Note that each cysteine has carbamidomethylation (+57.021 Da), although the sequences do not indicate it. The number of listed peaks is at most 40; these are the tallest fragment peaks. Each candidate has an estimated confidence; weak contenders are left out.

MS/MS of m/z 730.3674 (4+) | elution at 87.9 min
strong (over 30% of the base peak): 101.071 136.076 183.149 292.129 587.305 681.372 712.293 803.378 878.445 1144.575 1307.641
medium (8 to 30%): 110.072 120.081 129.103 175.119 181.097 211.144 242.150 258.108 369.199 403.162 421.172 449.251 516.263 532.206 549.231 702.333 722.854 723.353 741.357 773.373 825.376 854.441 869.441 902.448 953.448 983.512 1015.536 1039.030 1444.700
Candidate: YQQ[Deamidated]QYLQPLPLTHYELVTDAFGHR - highly likely; or YQQQ[Deamidated]YLQPLPLTHYELVTDAFGHR - less likely
Molecular formula: C135H196N34O39 | Error: +0.2 ppm | Backbone bonds with an ion: 19 of 23 | Order not shown by the fragments: Y1-Q2, P8-L9, P10-L11, G22-H23
Fragment ions, assuming the first: immonium Q = 101.071, immonium H = 110.072, immonium F = 120.081, immonium Y = 136.076, y1 = 175.119, internal-PL-CO = 183.149, internal-PL = 211.144, internal-LQ = 242.150, internal-QQ[Deamidated] = 258.108, b2 = 292.129, y3 = 369.199, b3-H2O = 403.162, b3 = 421.172, internal-PLTH = 449.251, y4 = 516.263, b4-NH3 = 532.206, b4 = 549.231, y5 = 587.305, y6 = 702.333, b5 = 712.293, y12^2+ = 722.854, y12^2+ isotope = 723.353, internal-PLTHYE = 741.357, y13^2+ = 773.373, y7 = 803.378, b6 = 825.376, y15-H2O^2+ = 869.441, y15^2+ = 878.445, y8 = 902.448, y17^2+ = 983.512, y9 = 1015.536, y18-NH3^2+ = 1039.030, y10 = 1144.575, y11 = 1307.641, y12 = 1444.700

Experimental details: Sample: Homo sapiens. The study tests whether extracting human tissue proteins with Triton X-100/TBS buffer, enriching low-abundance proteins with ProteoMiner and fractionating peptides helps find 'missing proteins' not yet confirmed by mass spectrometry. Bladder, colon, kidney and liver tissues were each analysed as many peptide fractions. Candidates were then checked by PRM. Experimental condition: material: kidney tissue; method: LC-MS/MS, Q Exactive HF. Digestion of the proteins employed trypsin. Precursor fragmentation: HCD.